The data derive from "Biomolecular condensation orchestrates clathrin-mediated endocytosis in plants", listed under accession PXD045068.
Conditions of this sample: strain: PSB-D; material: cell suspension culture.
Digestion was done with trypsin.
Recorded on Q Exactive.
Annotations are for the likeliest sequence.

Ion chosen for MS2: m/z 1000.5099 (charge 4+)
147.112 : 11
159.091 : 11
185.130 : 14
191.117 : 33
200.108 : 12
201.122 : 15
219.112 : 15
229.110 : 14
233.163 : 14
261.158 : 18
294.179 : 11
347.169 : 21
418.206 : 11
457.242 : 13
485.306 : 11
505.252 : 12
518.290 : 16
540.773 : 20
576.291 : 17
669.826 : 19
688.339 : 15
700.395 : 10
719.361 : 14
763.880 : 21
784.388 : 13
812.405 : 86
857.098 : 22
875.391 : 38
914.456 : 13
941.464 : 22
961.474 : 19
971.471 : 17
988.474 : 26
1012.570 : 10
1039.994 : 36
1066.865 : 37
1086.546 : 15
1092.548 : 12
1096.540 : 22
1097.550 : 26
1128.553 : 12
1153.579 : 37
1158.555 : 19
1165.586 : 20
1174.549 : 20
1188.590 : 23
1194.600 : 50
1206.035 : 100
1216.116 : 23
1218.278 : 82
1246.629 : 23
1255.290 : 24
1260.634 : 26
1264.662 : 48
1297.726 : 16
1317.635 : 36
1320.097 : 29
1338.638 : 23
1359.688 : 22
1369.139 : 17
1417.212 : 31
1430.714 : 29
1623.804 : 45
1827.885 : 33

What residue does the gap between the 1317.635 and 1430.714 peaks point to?
The residue matching the gap of 113.079 is leucine or isoleucine (L/I), residue mass 113.084.

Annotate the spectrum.
147.112 -> y(1); 191.117 -> a(2); 201.122 -> int. SL; 219.112 -> b(2); 294.179 -> y(2); 347.169 -> b(3); 418.206 -> b(4); 457.242 -> y(3); 669.826 -> b(13)^2; 688.339 -> b(7); 719.361 -> b(14)^2; 784.388 -> y(13)^2; 857.098 -> b(24)^3; 875.391 -> y(7); 914.456 -> y(15)^2; 971.471 -> y(16)^2; 988.474 -> y(8); 1039.994 -> y(17)^2; 1066.865 -> y(28)^3; 1086.546 -> b(21)^2; 1096.540 -> y(18)^2; 1188.590 -> y(10); 1194.600 -> y(32)^3; 1218.278 -> y(33)^3; 1317.635 -> y(11); 1338.638 -> b(13); 1359.688 -> y(24)^2; 1417.212 -> y(25)^2; 1430.714 -> y(12); 1827.885 -> y(15)

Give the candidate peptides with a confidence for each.
AFQAAQAIHDLN[+0.9840]GVASVLIHNPYHIESLITMADYFK (strong, 95%)

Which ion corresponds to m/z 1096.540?
Peak at m/z 1096.540, assigned y(18)^2: the last 18 residues (IHNPYHIESLITMADYFK), charge 2+.

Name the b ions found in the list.
b2, b3, b4, b7, b13, b14, b21 and b24.

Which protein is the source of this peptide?
Transcription factor 25 (At2g46900, A0A178VSX5), residues 240 to 275; the same sequence is also encoded elsewhere (other genes: 2).